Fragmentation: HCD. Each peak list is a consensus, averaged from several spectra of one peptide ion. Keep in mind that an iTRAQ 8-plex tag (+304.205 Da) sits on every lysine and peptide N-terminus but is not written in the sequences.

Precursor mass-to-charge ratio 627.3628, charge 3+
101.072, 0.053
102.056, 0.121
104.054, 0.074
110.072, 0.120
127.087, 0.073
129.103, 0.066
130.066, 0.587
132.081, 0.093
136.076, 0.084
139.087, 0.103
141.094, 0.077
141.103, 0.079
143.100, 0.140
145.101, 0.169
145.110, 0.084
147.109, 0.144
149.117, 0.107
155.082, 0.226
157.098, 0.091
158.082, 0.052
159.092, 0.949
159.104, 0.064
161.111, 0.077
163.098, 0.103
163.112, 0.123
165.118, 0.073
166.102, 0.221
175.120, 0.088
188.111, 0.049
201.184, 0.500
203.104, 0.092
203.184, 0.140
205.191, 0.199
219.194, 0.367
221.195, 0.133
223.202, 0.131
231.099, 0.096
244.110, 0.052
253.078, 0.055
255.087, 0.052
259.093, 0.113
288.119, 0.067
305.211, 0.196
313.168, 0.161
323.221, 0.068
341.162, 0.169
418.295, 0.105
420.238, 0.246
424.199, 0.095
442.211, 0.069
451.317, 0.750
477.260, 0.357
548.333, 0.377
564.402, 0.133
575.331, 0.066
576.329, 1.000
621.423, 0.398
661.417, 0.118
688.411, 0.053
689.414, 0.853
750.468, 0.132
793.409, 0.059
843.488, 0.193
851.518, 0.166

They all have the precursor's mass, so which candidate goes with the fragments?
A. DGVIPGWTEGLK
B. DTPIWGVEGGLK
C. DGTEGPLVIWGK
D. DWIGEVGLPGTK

A. The matched b and y ions number 10 for A, 5 for B, 3 for C and 2 for D.

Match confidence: confident, 99%
Fragment assignments: immonium E 102.056, int(PG-CO) 127.087, int(GV-CO) 129.103, int(PG) 155.082, int(GV) 157.098, immonium W 159.092, int(TE-CO) 203.104, int(TE) 231.099, int(GW) 244.110, int(TEG) 288.119, whole tag 305.211, int(PGW) 341.162, b1 420.238, int(PGWT) 442.211, y1 451.317, b2 477.260, a3 548.333, y2 564.402, b3 576.329, y3 621.423, a4 661.417, b4 689.414, y4 750.468, b6 843.488, y5 851.518